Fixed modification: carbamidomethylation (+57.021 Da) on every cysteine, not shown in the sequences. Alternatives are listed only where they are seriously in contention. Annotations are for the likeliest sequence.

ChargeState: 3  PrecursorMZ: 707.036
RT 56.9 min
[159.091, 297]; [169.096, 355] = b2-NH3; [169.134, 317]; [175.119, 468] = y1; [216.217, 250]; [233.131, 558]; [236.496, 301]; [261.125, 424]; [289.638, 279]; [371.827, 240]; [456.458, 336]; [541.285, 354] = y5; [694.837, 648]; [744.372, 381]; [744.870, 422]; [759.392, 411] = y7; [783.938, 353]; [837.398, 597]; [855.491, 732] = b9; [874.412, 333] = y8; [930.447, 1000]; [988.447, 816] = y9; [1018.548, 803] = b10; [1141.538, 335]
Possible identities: {"KGLTALGDVYINDAFGTAHR": "highly likely, 90%"}
Modified residues: none; Molecular formula: C94H147N27O29; Matched intensity: 39%; Cleavages seen: 7 of 19; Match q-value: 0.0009

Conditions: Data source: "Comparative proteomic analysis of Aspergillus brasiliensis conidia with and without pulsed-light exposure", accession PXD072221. The biological source of the sample is Aspergillus brasiliensis CBS 101740. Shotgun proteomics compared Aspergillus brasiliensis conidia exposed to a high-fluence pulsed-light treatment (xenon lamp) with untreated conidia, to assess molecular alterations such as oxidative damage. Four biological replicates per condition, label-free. Experimental condition: strain: CBS 101740; material: conidia; treatment: pulsed light; dose: 1.24 J/cm2. The digesting enzyme was trypsin. Source instrument: Q Exactive HF.